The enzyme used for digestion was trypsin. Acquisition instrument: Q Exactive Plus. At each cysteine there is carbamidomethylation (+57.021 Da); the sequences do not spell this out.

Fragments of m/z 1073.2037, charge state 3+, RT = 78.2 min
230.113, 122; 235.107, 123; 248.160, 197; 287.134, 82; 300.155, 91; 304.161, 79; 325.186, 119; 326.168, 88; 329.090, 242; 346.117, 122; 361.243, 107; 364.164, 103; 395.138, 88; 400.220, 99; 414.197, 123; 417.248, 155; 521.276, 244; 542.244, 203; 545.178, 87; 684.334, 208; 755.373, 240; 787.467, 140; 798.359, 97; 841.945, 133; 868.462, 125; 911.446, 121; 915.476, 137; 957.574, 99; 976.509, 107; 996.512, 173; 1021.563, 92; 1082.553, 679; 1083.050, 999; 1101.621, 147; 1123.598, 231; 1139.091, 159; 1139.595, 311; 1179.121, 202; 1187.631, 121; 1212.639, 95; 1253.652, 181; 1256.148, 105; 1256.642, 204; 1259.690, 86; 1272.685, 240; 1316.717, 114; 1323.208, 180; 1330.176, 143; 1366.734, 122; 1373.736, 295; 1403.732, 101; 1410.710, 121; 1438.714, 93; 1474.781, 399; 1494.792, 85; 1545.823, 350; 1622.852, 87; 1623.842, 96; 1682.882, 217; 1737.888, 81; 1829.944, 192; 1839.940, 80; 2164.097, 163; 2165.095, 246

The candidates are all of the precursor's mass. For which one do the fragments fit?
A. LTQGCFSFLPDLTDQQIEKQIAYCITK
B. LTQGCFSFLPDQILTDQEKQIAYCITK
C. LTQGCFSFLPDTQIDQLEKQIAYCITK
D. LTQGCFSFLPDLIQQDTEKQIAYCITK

Answer: A
Ion types: b and y; matched: 19 for A, 15 for B, 17 for C and 15 for D.

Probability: 0.99
Fragment matches: y2 at 248.160 | y3 at 361.243 | y4 at 521.276 | y5 at 684.334 | y6 at 755.373 | y7 at 868.462 | y8 at 996.512 | y10 at 1253.652 | y11 at 1366.734 | y12 at 1494.792 | y13 at 1622.852 | y14 at 1737.888 | y16^2 at 976.509 | y18 at 2164.097 | y18^2 at 1082.553 | y19^2 at 1139.091 | y20^2 at 1212.639 | y21^2 at 1256.148 | b4 at 400.220 | y15-17^2 at 911.446 | b3-18 at 325.186 | b3-17 at 326.168 | b5-18 at 542.244 | internal-TQG at 287.134 | internal-QGC at 346.117 | internal-CFS at 395.138 | y18^2 iso1 at 1083.050 | y19^2 iso1 at 1139.595 | y21^2 iso1 at 1256.642 | y13 iso1 at 1623.842 | y18 iso1 at 2165.095
Likely also present: LADNCTGLQGFLVFHATGGGTGSGLGSLLLER [z=3] - b3 at 300.155 | y2 at 304.161 | b4 at 414.197 | y3 at 417.248 | y7 at 787.467 | y9 at 957.574 | y11 at 1101.621 | y13 at 1259.690 | y14 at 1316.717 | y15 at 1373.736 | y16 at 1474.781 | y17 at 1545.823 | y18 at 1682.882 | y19 at 1829.944